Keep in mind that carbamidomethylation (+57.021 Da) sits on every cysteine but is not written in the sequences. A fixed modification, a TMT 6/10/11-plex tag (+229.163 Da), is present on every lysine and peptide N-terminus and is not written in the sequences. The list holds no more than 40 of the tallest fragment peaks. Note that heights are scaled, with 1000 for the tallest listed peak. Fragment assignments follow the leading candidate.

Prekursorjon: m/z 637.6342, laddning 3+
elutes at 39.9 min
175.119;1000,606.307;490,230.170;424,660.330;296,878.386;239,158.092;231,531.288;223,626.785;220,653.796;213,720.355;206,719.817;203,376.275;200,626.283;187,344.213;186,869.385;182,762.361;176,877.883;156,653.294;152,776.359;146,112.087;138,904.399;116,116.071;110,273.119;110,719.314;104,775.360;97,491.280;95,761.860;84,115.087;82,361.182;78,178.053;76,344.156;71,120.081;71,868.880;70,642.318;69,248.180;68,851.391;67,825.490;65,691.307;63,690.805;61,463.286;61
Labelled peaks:
175.119: y1+
361.182: y3+
531.288: y5+
660.330: y6+
775.360: y7+
904.399: y8+
653.294: y11++
344.213: b1+
491.280: b2+
606.307: b3+
720.355: b4+
851.391: b5+
626.283: b8++
690.805: b9++
719.314: b10++
158.092: y1-NH3+
273.119: y2-NH3+
344.156: y3-NH3+
642.318: y6-H2O+
463.286: a2+
112.087: R-NH3 immonium
120.081: F immonium
230.170: intact tag
626.785: b8++ iso1
653.796: y11++ iso1
691.307: b9++ iso1
Best hit: NFDNMREDEGLADR
Estimated confidence: confident, 99%
Alternatives: n/a
PTMs: only the fixed ones; Formula: C75[13C]4H124N23[15N]O29S; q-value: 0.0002; Measured neutral mass: 1909.881 Da; Order taken from the database: A12-D13

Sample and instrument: The digestion used trypsin.